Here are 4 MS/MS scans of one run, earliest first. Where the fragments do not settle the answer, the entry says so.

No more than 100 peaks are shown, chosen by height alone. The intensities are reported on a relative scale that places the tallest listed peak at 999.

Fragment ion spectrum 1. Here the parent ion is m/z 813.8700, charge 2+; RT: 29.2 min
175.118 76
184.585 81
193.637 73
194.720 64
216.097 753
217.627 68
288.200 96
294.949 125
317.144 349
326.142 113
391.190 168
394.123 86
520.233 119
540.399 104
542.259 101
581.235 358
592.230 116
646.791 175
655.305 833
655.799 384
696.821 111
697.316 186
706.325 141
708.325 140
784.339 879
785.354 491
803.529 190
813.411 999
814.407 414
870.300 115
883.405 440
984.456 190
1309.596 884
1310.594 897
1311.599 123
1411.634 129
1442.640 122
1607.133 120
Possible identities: {"SQTPNNTVTYESER selected as M+1": "tentative", "SQTPN[Deamidated]NTVTYESER": "doubtful", "SQTPNN[Deamidated]TVTYESER": "doubtful"}
Neutral mass: 1625.725 Da (M+1 peak)
Labelled peaks under the best match:
  175.118 y1+
  216.097 b2+
  317.144 b3+
  326.142 internal PNN
  391.190 y3+
  520.233 y4+
  646.791 y11-NH3++
  655.305 y11++
  696.821 y12-H2O++
  697.316 y12-NH3++
  784.339 y6+
  883.405 y7+
  984.456 y8+
  1309.596 y11+
  1310.594 y11+ iso1
  1311.599 y11+ iso2

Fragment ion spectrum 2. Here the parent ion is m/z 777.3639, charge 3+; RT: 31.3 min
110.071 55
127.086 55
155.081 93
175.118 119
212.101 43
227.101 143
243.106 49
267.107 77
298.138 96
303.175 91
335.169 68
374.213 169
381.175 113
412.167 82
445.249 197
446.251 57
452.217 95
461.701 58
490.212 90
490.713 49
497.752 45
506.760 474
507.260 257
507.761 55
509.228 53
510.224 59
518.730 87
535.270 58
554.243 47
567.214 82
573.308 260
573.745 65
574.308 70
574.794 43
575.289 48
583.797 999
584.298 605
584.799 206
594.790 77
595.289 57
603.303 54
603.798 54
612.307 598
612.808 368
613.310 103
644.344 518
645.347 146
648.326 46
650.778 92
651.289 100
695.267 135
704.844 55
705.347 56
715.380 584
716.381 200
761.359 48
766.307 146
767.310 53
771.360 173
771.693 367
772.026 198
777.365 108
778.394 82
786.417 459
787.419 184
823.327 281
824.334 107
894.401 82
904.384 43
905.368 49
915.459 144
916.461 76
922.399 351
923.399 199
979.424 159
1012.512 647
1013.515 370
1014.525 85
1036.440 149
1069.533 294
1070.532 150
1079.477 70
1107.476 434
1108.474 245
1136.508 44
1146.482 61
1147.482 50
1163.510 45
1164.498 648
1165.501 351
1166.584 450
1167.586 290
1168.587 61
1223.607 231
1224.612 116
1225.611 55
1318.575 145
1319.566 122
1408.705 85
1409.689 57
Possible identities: {"HEGQN[Deamidated]QAGVGGAGPGPEAAAQAAQR": "tentative", "HEGQ[Deamidated]NQAGVGGAGPGPEAAAQAAQR": "doubtful", "HEGQNQ[Deamidated]AGVGGAGPGPEAAAQAAQR": "doubtful"}
Neutral mass: 2329.070 Da
Labelled peaks under the best match:
  110.071 imm(H)
  127.086 internal GP-CO
  155.081 internal GP
  175.118 y1+
  212.101 internal GPG
  227.101 internal PE
  243.106 internal GGAG
  267.107 b2+
  298.138 internal PEA
  303.175 y2+
  374.213 y3+
  381.175 internal PGPE
  412.167 b8++
  445.249 y4+
  446.251 y4+ iso1
  461.701 b9++
  490.212 b10++
  490.713 b10++ iso1
  497.752 y10-H2O++
  506.760 y10++
  507.260 y10++ iso1
  507.761 y10++ iso2
  535.270 y11++
  554.243 b12++
  567.214 b5+
  573.308 y5+
  573.745 b13-H2O++
  574.308 y5+ iso1
  574.794 y12-H2O++
  575.289 y12-NH3++
  583.797 y12++
  584.298 y12++ iso1
  584.799 y12++ iso2
  603.303 y13-H2O++
  612.307 y13++
  612.808 y13++ iso1
  613.310 y13++ iso2
  644.344 y6+
  645.347 y6+ iso1
  650.778 b15-H2O++
  695.267 b6+
  704.844 y16++
  705.347 y16++ iso1
  715.380 y7+
  716.381 y7+ iso1
  766.307 b7+
  767.310 b7+ iso1
  771.360 p-H2O+++
  771.693 p-NH3+++
  772.026 p-NH3+++ iso1
  777.365 p+++
  786.417 y8+
  787.419 y8+ iso1
  823.327 b8+
  824.334 b8+ iso1
  894.401 a9+
  904.384 b9-H2O+
  905.368 b9-NH3+
  915.459 y9+
  916.461 y9+ iso1
  922.399 b9+
  923.399 b9+ iso1
  979.424 b10+
  1012.512 y10+
  1013.515 y10+ iso1
  1014.525 y10+ iso2
  1036.440 b11+
  1069.533 y11+
  1070.532 y11+ iso1
  1079.477 a12+
  1107.476 b12+
  1108.474 b12+ iso1
  1136.508 a13+
  1146.482 b13-H2O+
  1147.482 b13-H2O+ iso1
  1164.498 b13+
  1165.501 b13+ iso1
  1166.584 y12+
  1167.586 y12+ iso1
  1168.587 y12+ iso2
  1223.607 y13+
  1224.612 y13+ iso1
  1225.611 y13+ iso2
  1318.575 b15+

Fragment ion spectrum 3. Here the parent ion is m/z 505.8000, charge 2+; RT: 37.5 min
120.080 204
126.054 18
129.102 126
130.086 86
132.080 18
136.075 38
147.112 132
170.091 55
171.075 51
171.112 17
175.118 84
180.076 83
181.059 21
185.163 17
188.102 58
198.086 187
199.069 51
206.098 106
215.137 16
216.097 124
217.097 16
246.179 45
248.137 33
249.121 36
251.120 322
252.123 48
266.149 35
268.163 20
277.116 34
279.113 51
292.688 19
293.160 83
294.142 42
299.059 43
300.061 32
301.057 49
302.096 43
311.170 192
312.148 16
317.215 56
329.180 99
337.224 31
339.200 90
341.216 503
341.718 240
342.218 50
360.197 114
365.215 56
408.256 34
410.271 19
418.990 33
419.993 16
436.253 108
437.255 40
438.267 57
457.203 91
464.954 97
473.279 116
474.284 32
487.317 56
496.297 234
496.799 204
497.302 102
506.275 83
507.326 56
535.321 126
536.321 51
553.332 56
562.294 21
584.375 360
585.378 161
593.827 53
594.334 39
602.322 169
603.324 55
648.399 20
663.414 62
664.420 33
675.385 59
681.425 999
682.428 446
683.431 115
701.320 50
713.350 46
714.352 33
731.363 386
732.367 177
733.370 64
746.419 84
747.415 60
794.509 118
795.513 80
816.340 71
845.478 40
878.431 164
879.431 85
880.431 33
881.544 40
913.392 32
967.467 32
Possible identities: {"QSLPPGLAVK selected as M+1": "fairly confident"}
Mods: none | Bonds covered: 8 of 9 | Neutral mass: 1009.585 Da (M+1 peak)
Labelled peaks:
  129.102 y1-H2O+
  130.086 y1-NH3+
  147.112 y1+
  171.112 internal GL
  188.102 a2+
  198.086 b2-H2O+
  199.069 b2-NH3+
  216.097 b2+
  246.179 y2+
  268.163 internal PGL
  292.688 y6++
  311.170 b3-H2O+
  312.148 b3-NH3+
  317.215 y3+
  329.180 b3+
  339.200 internal PGLA
  341.216 y7++
  341.718 y7++ iso1
  342.218 y7++ iso2
  365.215 internal LPPG
  436.253 internal PPGLA
  437.255 internal PPGLA iso1
  438.267 internal PGLAV
  487.317 y5+
  496.297 p-H2O++
  496.799 p-H2O++ iso1
  497.302 p-H2O++ iso2
  535.321 internal PPGLAV
  536.321 internal PPGLAV iso1
  562.294 b6-H2O+
  584.375 y6+
  585.378 y6+ iso1
  675.385 b7-H2O+
  681.425 y7+
  682.428 y7+ iso1
  683.431 y7+ iso2
  746.419 b8-H2O+
  794.509 y8+
  795.513 y8+ iso1
  845.478 b9-H2O+
  881.544 y9+

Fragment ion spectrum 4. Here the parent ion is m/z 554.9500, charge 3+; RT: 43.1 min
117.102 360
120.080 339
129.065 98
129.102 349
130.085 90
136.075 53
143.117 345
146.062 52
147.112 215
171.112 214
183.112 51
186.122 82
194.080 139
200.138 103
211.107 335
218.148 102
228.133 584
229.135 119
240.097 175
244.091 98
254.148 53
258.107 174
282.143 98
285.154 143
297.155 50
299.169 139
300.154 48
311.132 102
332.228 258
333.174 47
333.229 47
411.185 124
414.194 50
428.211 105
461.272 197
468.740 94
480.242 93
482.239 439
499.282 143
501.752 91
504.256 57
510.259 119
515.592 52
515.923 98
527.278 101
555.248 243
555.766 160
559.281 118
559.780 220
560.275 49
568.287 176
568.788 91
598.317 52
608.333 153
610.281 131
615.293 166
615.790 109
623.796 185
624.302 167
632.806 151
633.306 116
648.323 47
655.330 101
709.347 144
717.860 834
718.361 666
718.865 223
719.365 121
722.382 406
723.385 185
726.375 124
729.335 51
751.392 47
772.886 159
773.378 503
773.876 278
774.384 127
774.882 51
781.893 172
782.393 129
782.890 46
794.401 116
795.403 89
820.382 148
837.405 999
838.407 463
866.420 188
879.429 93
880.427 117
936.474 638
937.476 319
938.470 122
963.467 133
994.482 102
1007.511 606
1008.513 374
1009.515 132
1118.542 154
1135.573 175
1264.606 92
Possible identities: {"VQGLEQAVDNFEGKK selected as M+1": "fairly confident"}
Mods: none | Bonds covered: 13 of 14 | Neutral mass: 1661.828 Da (M+1 peak)
Labelled peaks:
  120.080 imm(F)
  129.102 y1-H2O+
  130.085 y1-NH3+
  143.117 internal GL-CO
  147.112 y1+
  171.112 internal GL
  186.122 internal GK
  200.138 a2+
  211.107 b2-NH3+
  228.133 b2+
  229.135 b2+ iso1
  240.097 internal EQ-H2O
  258.107 internal EQ
  282.143 internal GLE-H2O
  285.154 b3+
  299.169 internal QGL
  300.154 internal GLE
  332.228 y3+
  333.229 y3+ iso1
  414.194 internal QAVD
  428.211 internal QGLE
  461.272 y4+
  468.740 y8++
  499.282 a5+
  504.256 y9++
  510.259 b5-NH3+
  527.278 b5+
  559.281 y10-H2O++
  559.780 y10-NH3++
  568.287 y10++
  568.788 y10++ iso1
  608.333 y5+
  623.796 y11-H2O++
  624.302 y11-H2O++ iso1
  632.806 y11++
  633.306 y11++ iso1
  655.330 b6+
  709.347 b7-NH3+
  717.860 y13++
  718.361 y13++ iso1
  718.865 y13++ iso2
  719.365 y13++ iso3
  722.382 y6+
  723.385 y6+ iso1
  726.375 b7+
  772.886 y14-H2O++
  773.378 y14-NH3++
  773.876 y14-NH3++ iso1
  774.384 y14-NH3++ iso2
  774.882 y14-NH3++ iso3
  781.893 y14++
  782.393 y14++ iso1
  782.890 y14++ iso2
  820.382 y7-NH3+
  837.405 y7+
  838.407 y7+ iso1
  936.474 y8+
  937.476 y8+ iso1
  1007.511 y9+
  1008.513 y9+ iso1
  1009.515 y9+ iso2
  1118.542 y10-NH3+
  1135.573 y10+
  1264.606 y11+

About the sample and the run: This sample is of Homo sapiens origin. Peptides were generated by digestion with trypsin. Method used for fragmentation: HCD.